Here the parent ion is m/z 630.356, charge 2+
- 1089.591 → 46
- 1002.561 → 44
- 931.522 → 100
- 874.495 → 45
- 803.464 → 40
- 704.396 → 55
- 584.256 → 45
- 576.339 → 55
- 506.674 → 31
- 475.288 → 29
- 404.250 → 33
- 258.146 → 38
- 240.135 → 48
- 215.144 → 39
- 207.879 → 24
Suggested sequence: GISAGAVQTAGK[+72.0211]K [85%]
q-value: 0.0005
Protein match: 28S rRNA (cytosine(4447)-C(5))-methyltransferase (NOP2, P46087)
Neutral mass: 1258.697 Da
Fragment annotation:
| m/z | ion |
|---|---|
| 404.25 | y3 |
| 475.29 | y4 |
| 576.34 | y5 |
| 704.40 | y6 |
| 803.46 | y7 |
| 874.50 | y8 |
| 931.52 | y9 |
| 1002.56 | y10 |
| 1089.59 | y11 |
| 258.15 | b3 |
| 240.14 | b3-H2O |

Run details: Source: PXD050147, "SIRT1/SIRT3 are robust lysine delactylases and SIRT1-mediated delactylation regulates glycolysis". The sample originates from Homo sapiens. Recorded for this sample: strain: HepG2; material: cells; health: hepatoblastoma; genotype: wild type; extract: lysine lactylation peptide enrichment (pan anti-Kla). Protein digestion was performed with trypsin. MS instrument: Q Exactive HF | fragmentation: HCD.